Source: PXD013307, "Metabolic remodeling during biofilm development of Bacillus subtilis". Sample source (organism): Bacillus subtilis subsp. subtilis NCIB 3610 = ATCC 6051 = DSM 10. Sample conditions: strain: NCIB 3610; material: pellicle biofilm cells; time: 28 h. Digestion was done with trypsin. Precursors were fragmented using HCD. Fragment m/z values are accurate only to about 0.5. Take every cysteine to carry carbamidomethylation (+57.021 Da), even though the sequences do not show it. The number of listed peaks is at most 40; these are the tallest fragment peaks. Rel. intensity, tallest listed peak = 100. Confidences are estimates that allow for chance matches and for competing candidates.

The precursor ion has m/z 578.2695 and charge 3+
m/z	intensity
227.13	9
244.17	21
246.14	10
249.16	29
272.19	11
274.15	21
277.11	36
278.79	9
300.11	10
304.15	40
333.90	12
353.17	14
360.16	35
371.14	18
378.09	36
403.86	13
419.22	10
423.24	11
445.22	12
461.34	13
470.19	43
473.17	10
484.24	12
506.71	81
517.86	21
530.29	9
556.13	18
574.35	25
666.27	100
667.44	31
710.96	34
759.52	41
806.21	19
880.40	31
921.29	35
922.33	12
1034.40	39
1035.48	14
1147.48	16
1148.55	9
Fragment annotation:
304.15: y2
419.22: y3
556.13: y4
278.79: y4^2
360.16: y5^2
806.21: y6
403.86: y6^2
921.29: y7
461.34: y7^2
1034.40: y8
517.86: y8^2
1147.48: y9
574.35: y9^2
445.22: y10^3
710.96: y11^2
759.52: y12^2
506.71: y12^3
530.29: y13^3
922.33: y7 M+1
1035.48: y8 M+1
1148.55: y9 M+1
ID: GSAPSWLLDSYHDER 0.99
Modified residues: none
Calculated monoisotopic mass: 1731.7853 Da
Bond coverage: 12 of 14
Protein match: Uncharacterized aromatic compound monooxygenase YhjG (yhjG, O07561)
Taxon: Bacillus subtilis